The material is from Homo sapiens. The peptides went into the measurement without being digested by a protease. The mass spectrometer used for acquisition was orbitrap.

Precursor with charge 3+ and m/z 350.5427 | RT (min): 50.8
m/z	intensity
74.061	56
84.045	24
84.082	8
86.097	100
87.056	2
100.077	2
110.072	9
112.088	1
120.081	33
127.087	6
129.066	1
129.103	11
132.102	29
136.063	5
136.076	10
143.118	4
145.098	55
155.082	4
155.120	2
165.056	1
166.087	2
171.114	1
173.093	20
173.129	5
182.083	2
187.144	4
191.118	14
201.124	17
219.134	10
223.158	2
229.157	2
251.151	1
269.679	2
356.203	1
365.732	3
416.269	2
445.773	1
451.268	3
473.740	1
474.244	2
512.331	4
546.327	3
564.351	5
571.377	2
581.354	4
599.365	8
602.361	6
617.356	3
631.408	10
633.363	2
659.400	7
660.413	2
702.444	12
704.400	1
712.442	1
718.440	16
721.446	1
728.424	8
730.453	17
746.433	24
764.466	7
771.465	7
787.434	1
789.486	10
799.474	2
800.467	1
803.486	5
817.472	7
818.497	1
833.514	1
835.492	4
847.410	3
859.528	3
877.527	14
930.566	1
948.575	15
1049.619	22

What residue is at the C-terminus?
That is leucine or isoleucine (L/I).

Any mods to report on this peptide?
No, none to report.

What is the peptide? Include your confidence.
TAFKRNLSL
Confidence in the match: 99%

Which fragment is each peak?
a1 74.06
imm K-NH3 84.08
imm L/I 86.10
imm N 87.06
imm R-NH3 112.09
imm F 120.08
y1 132.10
a2 145.10
b2-H2O 155.08
b2 173.09
y2-H2O 201.12
y2 219.13
y6++ 365.73
internal KRNL 512.33
y5 602.36
y6-H2O 712.44
y6 730.45
y7 877.53
prec 1049.62

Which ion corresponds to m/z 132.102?
What appears at m/z 132.102 is y1, namely the last residue (L), charge 1+.